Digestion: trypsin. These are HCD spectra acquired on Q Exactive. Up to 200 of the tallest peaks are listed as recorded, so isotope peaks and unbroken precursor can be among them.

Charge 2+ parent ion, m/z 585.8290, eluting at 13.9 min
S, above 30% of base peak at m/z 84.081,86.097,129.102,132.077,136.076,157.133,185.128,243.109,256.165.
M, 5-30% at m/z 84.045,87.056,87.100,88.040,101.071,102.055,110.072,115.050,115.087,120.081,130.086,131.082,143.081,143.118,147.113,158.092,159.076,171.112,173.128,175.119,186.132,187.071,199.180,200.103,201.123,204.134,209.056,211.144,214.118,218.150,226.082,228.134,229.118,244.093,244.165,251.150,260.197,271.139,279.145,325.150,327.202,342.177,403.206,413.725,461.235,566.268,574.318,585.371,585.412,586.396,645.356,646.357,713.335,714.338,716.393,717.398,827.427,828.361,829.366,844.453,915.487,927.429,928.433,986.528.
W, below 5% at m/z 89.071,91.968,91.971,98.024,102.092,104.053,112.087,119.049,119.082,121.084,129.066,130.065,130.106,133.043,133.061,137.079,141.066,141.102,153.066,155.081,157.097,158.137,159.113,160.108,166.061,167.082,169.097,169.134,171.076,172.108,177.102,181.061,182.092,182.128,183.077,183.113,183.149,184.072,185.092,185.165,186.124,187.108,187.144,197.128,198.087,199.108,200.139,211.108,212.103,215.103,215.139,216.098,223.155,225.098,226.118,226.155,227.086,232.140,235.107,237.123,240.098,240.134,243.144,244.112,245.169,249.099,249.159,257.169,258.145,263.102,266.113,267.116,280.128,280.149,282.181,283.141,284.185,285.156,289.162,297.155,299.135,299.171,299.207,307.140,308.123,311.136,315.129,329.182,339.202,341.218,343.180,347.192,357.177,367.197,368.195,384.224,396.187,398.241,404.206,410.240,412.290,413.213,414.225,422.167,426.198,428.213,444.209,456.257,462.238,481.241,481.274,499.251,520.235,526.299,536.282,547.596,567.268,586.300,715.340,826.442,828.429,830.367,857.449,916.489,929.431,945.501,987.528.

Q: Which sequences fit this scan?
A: LAAAQAAIAEKN
Reliability: secure
Other candidates: none close

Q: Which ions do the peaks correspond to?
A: imm(E-H2O) at 84.045; imm(K-NH3) at 84.081; imm(L/I) at 86.097; imm(N) at 87.056; imm(L/I) isotope at 87.100; imm(Q) at 101.071; imm(E) at 102.055; y1-H2O+ at 115.050; y1+ at 133.061; a2+ at 157.133; a2+ isotope at 158.137; b2+ at 185.128; b2+ isotope at 186.132; internal AAA at 214.118; y2-H2O+ at 243.144; b3+ at 256.165; b3+ isotope at 257.169; internal AAQ at 271.139; a4+ at 299.207; b4+ at 327.202; internal AEK at 329.182; internal AAAQ at 342.177; internal AAAQ isotope at 343.180; internal QAAI at 384.224; y8-H2O++ at 413.725; y8-H2O++ isotope at 414.225; y4-NH3+ at 444.209; y4+ at 461.235; y4+ isotope at 462.238; b6+ at 526.299; y5+ at 574.318; y6+ at 645.356; y6+ isotope at 646.357; y7+ at 716.393; y7+ isotope at 717.398; y8-H2O+ at 826.442; y8-NH3+ at 827.427; y8-NH3+ isotope at 828.429; y8+ at 844.453; y9+ at 915.487; y9+ isotope at 916.489; y10+ at 986.528; y10+ isotope at 987.528

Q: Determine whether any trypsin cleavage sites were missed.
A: Cleavage did not occur after K11; the total is 1.